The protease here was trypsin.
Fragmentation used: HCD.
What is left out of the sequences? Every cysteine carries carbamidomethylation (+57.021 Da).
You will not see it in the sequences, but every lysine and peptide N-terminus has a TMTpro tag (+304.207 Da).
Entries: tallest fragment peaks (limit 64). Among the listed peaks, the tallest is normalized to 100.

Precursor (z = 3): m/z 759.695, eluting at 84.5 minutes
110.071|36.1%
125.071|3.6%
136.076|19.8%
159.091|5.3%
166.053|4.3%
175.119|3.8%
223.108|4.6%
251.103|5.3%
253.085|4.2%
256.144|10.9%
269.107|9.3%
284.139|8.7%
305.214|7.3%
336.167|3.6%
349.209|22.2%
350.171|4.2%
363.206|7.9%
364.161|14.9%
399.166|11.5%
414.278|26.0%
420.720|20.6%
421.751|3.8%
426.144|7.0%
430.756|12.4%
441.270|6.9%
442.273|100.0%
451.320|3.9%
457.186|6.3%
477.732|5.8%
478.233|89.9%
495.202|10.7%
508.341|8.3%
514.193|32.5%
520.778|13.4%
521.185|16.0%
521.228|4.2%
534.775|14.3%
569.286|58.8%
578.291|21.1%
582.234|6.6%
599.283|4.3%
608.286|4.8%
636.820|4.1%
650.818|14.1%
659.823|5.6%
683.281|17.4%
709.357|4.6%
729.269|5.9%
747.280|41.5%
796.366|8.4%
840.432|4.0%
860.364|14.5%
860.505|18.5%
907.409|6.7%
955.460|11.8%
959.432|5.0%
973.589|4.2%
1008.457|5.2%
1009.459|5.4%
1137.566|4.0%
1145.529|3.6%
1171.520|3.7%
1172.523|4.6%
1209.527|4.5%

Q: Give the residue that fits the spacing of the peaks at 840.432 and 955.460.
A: gap=115.028; residue=aspartate (D); residue mass=115.027

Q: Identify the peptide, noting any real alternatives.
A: HPWDDISYVLPEHMSM[+15.9949] (prob. 0.98)

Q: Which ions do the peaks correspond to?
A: b(1) (442.27); b(5) 2+ (478.23); b(7)-H2O 2+ (569.29); y(6) (747.28); immonium H (110.07); internal PWDD (514.19); a(1) (414.28); b(7) 2+ (578.29); b(4) 2+ (420.72); immonium Y (136.08); y(6)-CH4SO (683.28); y(4) (521.19); internal PEH (364.16); y(7) (860.36); b(6) 2+ (534.78); b(8)-H2O 2+ (650.82); b(5) (955.46); internal PWD (399.17); internal PW-CO (256.14); internal PEHM (495.20); internal HM (269.11); internal PW (284.14); y(7)-CH4SO (796.37); b(3) 2+ (363.21); intact tag (305.21); internal PEHMS (582.23); y(4)-CH4SO (457.19); y(6)-H2O (729.27); b(8) 2+ (659.82); immonium W (159.09); internal SY (251.10); y(8) (959.43); internal SY-CO (223.11); b(9) 2+ (709.36); y(10) (1209.53); y(1) (166.05); y(2) (253.09); internal SYV (350.17); b(7)-H2O (1137.57); b(4) (840.43); y(10)-CH4SO (1145.53)